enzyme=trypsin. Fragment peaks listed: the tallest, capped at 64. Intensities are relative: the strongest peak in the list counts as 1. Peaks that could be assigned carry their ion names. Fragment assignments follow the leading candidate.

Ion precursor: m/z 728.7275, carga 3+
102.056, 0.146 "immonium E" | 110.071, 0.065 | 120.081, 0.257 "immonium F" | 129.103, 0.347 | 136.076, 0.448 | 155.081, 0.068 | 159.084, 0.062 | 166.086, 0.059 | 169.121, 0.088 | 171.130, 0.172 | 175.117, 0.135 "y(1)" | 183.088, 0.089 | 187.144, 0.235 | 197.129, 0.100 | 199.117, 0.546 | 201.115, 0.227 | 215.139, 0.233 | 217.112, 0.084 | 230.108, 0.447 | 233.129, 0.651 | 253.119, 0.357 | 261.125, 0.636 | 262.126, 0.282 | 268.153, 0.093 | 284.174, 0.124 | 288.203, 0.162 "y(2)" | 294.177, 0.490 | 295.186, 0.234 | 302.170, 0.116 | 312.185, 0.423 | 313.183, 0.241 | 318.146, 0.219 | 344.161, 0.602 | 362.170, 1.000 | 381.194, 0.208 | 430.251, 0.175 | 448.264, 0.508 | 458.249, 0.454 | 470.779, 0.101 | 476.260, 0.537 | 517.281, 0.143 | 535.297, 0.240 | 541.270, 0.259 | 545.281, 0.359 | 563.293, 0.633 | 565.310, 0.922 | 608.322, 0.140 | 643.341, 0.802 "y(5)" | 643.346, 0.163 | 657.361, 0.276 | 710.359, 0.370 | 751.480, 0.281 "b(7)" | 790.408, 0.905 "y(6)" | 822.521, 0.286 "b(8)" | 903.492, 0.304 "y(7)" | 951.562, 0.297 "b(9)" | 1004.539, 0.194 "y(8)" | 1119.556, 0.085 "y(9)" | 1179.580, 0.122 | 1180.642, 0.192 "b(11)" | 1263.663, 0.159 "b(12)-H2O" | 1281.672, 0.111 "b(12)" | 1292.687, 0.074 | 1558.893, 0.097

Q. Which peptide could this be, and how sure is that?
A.
1. RPLLISAAENDTIFPEELR - high